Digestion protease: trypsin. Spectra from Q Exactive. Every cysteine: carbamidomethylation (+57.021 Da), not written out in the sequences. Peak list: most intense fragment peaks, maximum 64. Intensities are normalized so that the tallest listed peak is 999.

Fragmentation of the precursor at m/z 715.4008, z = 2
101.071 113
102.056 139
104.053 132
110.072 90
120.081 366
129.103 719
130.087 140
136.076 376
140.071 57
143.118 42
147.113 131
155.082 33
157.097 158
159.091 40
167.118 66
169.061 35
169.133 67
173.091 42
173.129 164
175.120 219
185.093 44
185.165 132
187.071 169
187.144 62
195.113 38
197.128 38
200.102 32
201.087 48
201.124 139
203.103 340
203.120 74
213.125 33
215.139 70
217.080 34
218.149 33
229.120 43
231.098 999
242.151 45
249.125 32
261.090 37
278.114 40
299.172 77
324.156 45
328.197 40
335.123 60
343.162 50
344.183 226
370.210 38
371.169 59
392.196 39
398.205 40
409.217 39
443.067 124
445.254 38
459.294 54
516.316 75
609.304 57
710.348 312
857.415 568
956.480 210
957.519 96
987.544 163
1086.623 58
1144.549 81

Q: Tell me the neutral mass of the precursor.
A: 1428.787 Da; that is (m/z − 1.00728) times 2.

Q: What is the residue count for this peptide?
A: It contains 13 residues.

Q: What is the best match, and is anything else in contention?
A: {"TELVTELQGLQAK": "99%"}

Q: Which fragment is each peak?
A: 147.113 y1+; 218.149 y2+; 459.294 y4+; 516.316 y5+; 987.544 y9+; 1086.623 y10+; 231.098 b2+; 344.183 b3+; 129.103 y1-H2O+; 130.087 y1-NH3+; 201.124 y2-NH3+; 328.197 y3-H2O+; 203.103 a2+; 299.172 int(LQG); 370.210 int(GLQA); 101.071 imm. Q; 102.056 imm. E
Further peaks fit a co-eluting peptide: GVEGMVFTAEYAR [z=2] - 157.097 b2+; 175.120 y1+; 343.162 b4+; 409.217 y3+; 609.304 y5+; 710.348 y6+; 857.415 y7+; 956.480 y8+; 1144.549 y10+